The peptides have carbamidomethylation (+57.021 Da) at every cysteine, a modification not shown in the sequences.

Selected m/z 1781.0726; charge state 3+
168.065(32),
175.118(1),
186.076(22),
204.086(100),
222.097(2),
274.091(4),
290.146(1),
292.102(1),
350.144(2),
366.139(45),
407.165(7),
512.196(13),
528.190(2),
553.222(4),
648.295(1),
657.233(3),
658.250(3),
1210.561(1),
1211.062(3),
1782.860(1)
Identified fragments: no ion series assigned
Candidates: no peptide assigned
Measured neutral mass: 5340.196 Da

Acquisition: The proteins had been digested by trypsin. For these spectra the fragmentation method was HCD.